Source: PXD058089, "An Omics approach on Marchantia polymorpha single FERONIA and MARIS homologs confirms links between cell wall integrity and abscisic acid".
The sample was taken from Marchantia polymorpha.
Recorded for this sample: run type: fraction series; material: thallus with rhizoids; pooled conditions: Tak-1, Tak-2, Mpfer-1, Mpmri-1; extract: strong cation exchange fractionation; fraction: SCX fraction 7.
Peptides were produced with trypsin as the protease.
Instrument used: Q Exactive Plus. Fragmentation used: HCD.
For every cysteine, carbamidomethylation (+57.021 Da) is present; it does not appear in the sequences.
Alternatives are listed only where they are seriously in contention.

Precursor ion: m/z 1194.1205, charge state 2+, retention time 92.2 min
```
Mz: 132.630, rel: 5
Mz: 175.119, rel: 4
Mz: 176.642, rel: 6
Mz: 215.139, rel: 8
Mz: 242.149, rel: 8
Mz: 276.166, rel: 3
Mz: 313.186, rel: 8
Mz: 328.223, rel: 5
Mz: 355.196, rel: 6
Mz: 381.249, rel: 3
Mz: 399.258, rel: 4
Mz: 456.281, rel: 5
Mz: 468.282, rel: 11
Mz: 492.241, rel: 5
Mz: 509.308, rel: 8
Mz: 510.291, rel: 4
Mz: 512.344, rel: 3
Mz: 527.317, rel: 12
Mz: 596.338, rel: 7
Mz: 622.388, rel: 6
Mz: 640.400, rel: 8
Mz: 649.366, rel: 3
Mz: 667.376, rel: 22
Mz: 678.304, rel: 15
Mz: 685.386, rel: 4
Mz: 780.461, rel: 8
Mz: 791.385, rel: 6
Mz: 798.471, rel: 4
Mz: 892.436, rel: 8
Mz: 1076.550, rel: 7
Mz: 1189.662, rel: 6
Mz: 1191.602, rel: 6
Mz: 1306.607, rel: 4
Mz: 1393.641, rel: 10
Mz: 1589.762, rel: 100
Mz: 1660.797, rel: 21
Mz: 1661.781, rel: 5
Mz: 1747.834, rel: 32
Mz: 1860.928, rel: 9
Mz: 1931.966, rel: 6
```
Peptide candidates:
- TLLQALSAPVSDDALTLGESETR	99%
Formula: C101H171N27O39; Calculated mass: 2386.2227 Da; Precursor mass error: +1.5 ppm; Share of listed intensity explained: 80%; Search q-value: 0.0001; Precursor neutral mass: 2386.226 Da; Residues whose order the peaks leave open: T1-L2, P9-V10, A14-L15, G18-E19, S20-E21
Peak annotations: [(1589.762, "y(15)"), (1747.834, "y(17)"), (1660.797, "y(16)"), (678.304, "y(6)"), (527.317, "b(5)"), (1393.641, "y(13)"), (1860.928, "y(18)"), (780.461, "b(8)-H2O"), (892.436, "y(8)"), (215.139, "b(2)"), (313.186, "internal LQA"), (509.308, "b(5)-H2O"), (242.149, "internal LQ"), (640.400, "b(6)"), (1076.550, "y(10)"), (355.196, "internal SAPV"), (791.385, "y(7)"), (1931.966, "y(19)"), (622.388, "b(6)-H2O"), (456.281, "b(4)"), (492.241, "y(4)"), (328.223, "b(3)"), (399.258, "internal ALTL"), (798.471, "b(8)"), (510.291, "b(5)-NH3"), (1306.607, "y(12)"), (175.119, "y(1)"), (276.166, "y(2)")]